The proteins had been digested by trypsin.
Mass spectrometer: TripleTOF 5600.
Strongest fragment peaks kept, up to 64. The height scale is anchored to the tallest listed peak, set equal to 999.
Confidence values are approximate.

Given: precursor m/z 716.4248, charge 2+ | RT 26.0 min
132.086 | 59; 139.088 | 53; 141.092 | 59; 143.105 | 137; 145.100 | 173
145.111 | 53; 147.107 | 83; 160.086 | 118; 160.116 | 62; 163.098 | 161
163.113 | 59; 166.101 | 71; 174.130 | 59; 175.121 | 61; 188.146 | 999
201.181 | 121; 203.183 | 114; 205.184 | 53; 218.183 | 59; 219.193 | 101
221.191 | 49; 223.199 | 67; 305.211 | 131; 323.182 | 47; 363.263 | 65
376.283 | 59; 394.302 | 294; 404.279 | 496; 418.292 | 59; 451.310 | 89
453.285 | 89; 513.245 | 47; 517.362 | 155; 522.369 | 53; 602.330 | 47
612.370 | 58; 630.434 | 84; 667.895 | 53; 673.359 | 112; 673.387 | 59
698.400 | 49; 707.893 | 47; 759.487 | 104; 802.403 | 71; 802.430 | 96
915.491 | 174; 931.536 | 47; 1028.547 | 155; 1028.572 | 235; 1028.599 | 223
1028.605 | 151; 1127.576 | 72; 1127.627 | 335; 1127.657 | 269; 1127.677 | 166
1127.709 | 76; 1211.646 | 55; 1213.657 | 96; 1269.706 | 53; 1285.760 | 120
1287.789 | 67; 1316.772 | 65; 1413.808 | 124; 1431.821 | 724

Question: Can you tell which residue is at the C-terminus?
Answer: P, proline.

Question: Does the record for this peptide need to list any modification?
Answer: Yes. To be listed: an iTRAQ 8-plex tag on the N-terminus.

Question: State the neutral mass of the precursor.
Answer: With 1.00728 as the proton mass, (m/z − 1.00728) × 2 = 1430.835 Da.

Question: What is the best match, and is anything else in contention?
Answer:
1. (itraq8)-VLLEATTQRP: 99%

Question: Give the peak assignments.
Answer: y5 602.330; y6 673.359; y7 802.403; y8 915.491; y9 1028.572; b1 404.279; b2 517.362; b4 759.487; b9 1316.772; a1 376.283; whole tag 305.211

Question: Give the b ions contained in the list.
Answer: b1, b2, b4 and b9.

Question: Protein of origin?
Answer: Regulator of amino acid metabolism, contains ACT domain protein (TEU_01620, A0A097QRN3), residues 188 to 197.

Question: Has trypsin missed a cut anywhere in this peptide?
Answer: No, none.